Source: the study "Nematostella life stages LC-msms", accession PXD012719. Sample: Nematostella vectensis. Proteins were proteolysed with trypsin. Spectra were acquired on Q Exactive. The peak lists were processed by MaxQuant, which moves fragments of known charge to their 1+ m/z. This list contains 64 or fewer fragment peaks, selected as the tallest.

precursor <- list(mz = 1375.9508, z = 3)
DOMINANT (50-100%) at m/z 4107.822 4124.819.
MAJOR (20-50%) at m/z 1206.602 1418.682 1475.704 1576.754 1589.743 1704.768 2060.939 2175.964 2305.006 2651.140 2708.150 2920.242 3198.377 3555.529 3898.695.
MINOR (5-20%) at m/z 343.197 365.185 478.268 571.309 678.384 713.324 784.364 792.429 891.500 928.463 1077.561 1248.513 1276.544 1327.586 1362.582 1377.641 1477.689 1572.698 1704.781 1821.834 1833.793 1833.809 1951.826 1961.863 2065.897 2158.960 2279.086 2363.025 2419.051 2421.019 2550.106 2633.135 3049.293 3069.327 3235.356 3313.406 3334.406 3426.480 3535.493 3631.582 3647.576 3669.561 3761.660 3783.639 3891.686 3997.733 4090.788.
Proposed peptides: {"KVDIDELDENRFDDEQVDEGGMTGPDEGEVNSLLMSK": 0.99}
Modifications: none
Precursor mass error: -0.2 ppm
Share of listed intensity explained: 69%
Cleavages seen: 27 of 36
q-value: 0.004
From protein: Actin-related protein 2/3 complex subunit 5 (NEMVEDRAFT_v1g182709, A7RWB9)
Location: 12-48
Organism: Nematostella vectensis
Neutral mass: 4124.831 Da
Stretches of unproven order: I4-D5, N10-D13, P25-D26, G28-E29, M35-K37
Fragment annotation:
m/z 343.197: b3
m/z 365.185: y3
m/z 478.268: y4
m/z 571.309: b5
m/z 678.384: y6
m/z 792.429: y7
m/z 891.500: y8
m/z 928.463: b8
m/z 1077.561: y10
m/z 1206.602: y11
m/z 1418.682: y13
m/z 1475.704: y14
m/z 1576.754: y15
m/z 1589.743: b13
m/z 1704.768: b14
m/z 1821.834: y18
m/z 1833.809: b15
m/z 1961.863: b16
m/z 2060.939: b17
m/z 2065.897: y20
m/z 2175.964: b18
m/z 2305.006: b19
m/z 2419.051: b21
m/z 2550.106: b22
m/z 2633.135: b23-18
m/z 2651.140: b23
m/z 2708.150: b24
m/z 2920.242: b26
m/z 3049.293: b27
m/z 3069.327: y28
m/z 3198.377: y29
m/z 3235.356: b29
m/z 3313.406: y30
m/z 3334.406: b30
m/z 3426.480: y31
m/z 3535.493: b32
m/z 3555.529: y32
m/z 3761.660: b34
m/z 3783.639: y34
m/z 3898.695: y35
m/z 3997.733: y36